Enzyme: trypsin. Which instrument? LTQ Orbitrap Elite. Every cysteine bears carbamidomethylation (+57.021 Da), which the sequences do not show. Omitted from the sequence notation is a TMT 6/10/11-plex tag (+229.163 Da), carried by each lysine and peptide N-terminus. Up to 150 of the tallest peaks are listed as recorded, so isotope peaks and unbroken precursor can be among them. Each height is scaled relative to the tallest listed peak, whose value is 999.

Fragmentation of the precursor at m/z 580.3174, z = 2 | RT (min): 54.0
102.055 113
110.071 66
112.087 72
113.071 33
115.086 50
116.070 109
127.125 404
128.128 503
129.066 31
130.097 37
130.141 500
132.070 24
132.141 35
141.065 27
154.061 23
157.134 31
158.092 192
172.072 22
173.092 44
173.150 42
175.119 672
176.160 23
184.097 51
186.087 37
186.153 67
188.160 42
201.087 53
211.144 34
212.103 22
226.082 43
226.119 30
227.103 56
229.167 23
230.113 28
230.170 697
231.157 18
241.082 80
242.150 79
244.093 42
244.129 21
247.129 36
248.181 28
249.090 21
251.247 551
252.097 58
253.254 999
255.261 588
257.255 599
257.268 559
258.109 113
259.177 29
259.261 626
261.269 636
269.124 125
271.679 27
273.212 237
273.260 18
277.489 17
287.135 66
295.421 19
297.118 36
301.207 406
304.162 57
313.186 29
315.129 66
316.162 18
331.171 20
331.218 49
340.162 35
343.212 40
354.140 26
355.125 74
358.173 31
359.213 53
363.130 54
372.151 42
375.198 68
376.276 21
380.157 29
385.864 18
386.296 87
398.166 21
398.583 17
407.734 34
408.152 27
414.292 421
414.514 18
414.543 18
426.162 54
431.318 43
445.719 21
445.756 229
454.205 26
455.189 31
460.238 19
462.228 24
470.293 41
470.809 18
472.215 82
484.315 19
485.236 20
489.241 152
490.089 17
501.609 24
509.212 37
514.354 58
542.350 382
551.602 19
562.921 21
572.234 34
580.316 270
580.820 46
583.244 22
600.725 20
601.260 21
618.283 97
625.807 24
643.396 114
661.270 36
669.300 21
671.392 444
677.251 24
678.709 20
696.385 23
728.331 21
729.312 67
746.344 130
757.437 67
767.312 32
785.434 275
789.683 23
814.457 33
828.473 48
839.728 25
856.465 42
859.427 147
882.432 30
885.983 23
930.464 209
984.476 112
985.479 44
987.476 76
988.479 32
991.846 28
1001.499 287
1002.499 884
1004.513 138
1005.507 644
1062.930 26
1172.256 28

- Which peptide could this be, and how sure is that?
  1) AIQENAER - 99%

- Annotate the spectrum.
  102.055 immonium E | 112.087 immonium R-NH3 | 127.125 tag reporter | 128.128 tag reporter | 130.141 tag reporter | 158.092 y1-NH3 | 175.119 y1 | 230.170 intact tag | 273.212 a1 | 287.135 y2-NH3 | 297.118 int ENA-H2O | 301.207 b1 | 304.162 y2 | 315.129 int ENA | 354.140 int QEN-H2O | 358.173 y3-NH3 | 372.151 int QEN | 375.198 y3 | 386.296 a2 | 414.292 b2 | 472.215 y4-NH3 | 485.236 int IQEN | 489.241 y4 | 514.354 a3 | 542.350 b3 | 580.316 parent²⁺ | 580.820 parent²⁺ isotope | 601.260 y5-NH3 | 618.283 y5 | 643.396 a4 | 671.392 b4 | 728.331 y6-H2O | 729.312 y6-NH3 | 746.344 y6 | 757.437 a5 | 785.434 b5 | 828.473 a6 | 856.465 b6 | 859.427 y7

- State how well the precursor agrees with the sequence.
  Taking 580.3171 as the calculated m/z, the error equals +0.6 ppm.

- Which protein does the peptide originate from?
  Tudor domain-containing protein 1/4/6/7 (MGAL_10B084163, A0A8B6FHM3), residues 435 to 442.

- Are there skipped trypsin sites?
  No, none.

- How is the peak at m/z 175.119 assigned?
  That peak, m/z 175.119, is y1: the last residue (R), charge 1+.